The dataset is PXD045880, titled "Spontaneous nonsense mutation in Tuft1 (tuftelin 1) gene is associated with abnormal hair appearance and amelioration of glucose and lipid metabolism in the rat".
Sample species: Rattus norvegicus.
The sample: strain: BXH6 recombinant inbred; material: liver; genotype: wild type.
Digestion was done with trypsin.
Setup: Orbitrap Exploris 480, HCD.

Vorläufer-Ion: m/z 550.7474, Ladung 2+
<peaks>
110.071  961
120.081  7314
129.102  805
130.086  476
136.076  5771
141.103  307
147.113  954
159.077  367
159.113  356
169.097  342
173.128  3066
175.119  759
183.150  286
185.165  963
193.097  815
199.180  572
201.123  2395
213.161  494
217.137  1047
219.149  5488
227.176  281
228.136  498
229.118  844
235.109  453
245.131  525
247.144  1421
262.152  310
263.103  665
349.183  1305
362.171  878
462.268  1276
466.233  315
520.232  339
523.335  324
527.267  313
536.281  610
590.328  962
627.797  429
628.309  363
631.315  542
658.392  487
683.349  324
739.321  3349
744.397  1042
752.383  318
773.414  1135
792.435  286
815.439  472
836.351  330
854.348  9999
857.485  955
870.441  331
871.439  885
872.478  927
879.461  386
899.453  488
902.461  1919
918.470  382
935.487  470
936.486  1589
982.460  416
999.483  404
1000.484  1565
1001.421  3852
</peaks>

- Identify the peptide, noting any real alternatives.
  VFDC(mmts)QLSSR
How sure: confident
Competing matches: none

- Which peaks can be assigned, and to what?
  120.08 -> Imm-F; 173.13 -> internal LS-CO; 175.12 -> y(1); 201.12 -> internal LS; 219.15 -> a(2); 235.11 -> internal FD-CO; 247.14 -> b(2); 262.15 -> y(2); 263.10 -> internal FD; 349.18 -> y(3); 362.17 -> b(3); 462.27 -> y(4); 590.33 -> y(5); 739.32 -> y(6); 854.35 -> y(7); 1001.42 -> y(8)

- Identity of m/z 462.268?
  The ion y(4) gives the peak at m/z 462.268; it corresponds to the last 4 residues (LSSR), charge 1+.